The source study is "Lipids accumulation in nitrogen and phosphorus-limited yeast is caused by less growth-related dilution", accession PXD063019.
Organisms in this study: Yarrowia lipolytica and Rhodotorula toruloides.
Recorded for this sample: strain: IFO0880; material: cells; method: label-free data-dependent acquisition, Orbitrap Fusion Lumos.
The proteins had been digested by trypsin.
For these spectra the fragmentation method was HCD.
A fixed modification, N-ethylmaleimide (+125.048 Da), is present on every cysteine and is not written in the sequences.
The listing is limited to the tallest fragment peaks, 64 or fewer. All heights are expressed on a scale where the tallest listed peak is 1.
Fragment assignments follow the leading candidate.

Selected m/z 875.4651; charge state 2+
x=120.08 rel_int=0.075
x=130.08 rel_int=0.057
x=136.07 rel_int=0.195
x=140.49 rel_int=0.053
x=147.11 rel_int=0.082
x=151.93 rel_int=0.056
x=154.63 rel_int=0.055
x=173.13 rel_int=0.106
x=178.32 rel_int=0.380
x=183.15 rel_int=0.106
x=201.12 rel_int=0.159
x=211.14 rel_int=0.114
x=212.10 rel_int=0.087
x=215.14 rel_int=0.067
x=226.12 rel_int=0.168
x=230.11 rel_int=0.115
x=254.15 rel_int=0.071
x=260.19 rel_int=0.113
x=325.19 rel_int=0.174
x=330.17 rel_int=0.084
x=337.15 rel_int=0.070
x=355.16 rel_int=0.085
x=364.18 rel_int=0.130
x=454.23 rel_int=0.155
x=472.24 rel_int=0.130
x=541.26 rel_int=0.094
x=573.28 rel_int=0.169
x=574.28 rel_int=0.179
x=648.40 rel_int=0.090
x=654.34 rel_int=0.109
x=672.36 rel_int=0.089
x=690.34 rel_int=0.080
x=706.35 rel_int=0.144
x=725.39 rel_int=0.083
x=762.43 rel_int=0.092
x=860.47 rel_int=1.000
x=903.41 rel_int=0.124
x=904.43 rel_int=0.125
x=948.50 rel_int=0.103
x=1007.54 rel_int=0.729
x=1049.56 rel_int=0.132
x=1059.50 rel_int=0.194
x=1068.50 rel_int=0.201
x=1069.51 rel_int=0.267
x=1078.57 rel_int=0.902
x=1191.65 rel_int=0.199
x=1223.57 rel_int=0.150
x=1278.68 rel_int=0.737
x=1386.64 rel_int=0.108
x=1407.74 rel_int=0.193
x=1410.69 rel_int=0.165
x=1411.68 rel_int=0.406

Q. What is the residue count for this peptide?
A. The peptide is 17 residues long.

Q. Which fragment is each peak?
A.
147.11,y1 +K
260.19,y2 +L
648.40,y6
860.47,y8 +PD
1007.54,y9 +F
1078.57,y10 +A
1191.65,y11 +L
1278.68,y12 +S
1407.74,y13 +E
230.11,b3 +AAS
472.24,b5 +LE
672.36,b7 +SL
130.08,y1-NH3
212.10,b3-H2O
325.19,b4-H2O
454.23,b5-H2O
541.26,b6-H2O
654.34,b7-H2O
725.39,b8-H2O
173.13,int(SL-CO)
201.12,int(SL)
215.14,int(TI)
330.17,int(SLE)
120.08,imm(F)

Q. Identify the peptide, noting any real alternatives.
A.
  AASLESLAFPDSSTILK	high, 99%